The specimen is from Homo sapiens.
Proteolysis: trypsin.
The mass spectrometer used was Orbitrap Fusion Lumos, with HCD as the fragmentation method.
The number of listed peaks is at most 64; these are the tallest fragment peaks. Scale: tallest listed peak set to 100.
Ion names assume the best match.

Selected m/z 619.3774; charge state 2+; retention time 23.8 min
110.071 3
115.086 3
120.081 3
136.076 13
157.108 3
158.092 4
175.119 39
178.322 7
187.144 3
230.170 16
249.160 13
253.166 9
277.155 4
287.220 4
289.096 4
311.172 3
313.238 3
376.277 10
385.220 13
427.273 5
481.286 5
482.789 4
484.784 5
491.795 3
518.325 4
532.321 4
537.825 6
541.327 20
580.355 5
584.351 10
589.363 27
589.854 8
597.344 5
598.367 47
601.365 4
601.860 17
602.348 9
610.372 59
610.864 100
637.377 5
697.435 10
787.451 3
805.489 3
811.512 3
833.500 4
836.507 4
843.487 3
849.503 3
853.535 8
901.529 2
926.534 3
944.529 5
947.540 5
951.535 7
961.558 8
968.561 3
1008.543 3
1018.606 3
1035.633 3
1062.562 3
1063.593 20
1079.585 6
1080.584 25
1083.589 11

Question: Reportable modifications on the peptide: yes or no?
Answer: Nope.

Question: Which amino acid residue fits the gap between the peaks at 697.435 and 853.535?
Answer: The difference is 156.100, which corresponds to arginine (R), residue mass 156.101.

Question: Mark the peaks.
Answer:
175.119  y1
584.351  y5
697.435  y6
853.535  y7
427.273  y7++
968.561  y8
484.784  y8++
385.220  b3
541.327  b4
482.789  b8++
532.321  b9++
157.108  y1-H2O
158.092  y1-NH3
836.507  y7-NH3
951.535  y8-NH3
253.166  b2-NH3
637.377  b5-NH3
833.500  b7-NH3
947.540  b8-NH3
610.372  parent-H2O++
610.864  parent-NH3++
311.172  int(PVN)

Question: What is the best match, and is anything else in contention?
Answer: IRDRLPVNVR
Conf.: confident
Runners-up: n/a

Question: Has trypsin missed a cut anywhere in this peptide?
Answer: Uncut after R2 and R4; total 2.

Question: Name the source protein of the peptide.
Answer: Alanyl-tRNA editing protein Aarsd1 (AARSD1, Q9BTE6), residues 162 to 171.

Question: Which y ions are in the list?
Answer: y1, y5, y6, y7 and y8.

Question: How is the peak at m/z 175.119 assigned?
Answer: Peak at m/z 175.119, assigned y1: the last residue (R), charge 1+.